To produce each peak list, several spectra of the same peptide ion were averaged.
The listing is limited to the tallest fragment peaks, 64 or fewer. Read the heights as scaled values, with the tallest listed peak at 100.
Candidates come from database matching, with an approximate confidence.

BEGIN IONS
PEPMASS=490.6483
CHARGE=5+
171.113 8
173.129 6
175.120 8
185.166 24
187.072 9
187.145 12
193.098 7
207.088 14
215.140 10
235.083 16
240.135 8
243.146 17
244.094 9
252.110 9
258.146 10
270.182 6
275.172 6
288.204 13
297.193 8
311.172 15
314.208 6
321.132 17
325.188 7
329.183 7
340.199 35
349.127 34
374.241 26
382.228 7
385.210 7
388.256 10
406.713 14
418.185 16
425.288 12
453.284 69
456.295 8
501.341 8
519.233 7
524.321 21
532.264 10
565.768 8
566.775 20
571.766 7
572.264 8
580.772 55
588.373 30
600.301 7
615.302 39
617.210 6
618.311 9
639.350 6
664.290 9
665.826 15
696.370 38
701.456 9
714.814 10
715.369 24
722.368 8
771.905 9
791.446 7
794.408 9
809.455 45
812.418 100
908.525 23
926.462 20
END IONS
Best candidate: KGGPLADGIVITPSH(+79.97)NPPEDGGIK 99%
Modifications: phosphorylation on H15
Share of listed intensity explained: 56%
Species: Escherichia coli
Ions assigned:
y4	374.241
y6	618.311
y7	715.369
y8	812.418
y8^2	406.713
y9	926.462
y12^2	664.290
y13^2	714.814
b3	243.146
b4	340.199
b5	453.284
b6	524.321
b7	639.350
b8	696.370
b9	809.455
b10	908.525
y6-H2O	600.301
y8-H2O	794.408
b7-H2O^2	311.172
b9-H2O	791.446
a5	425.288
int. GI	171.113
int. AD	187.072
int. IT-CO	187.145
int. IT	215.140
int. ADG	244.094
int. GIV	270.182
int. VIT	314.208
int. GGPL	325.188
int. DGIV	385.210

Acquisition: Organism of origin: Escherichia coli. Peptides were fragmented with HCD.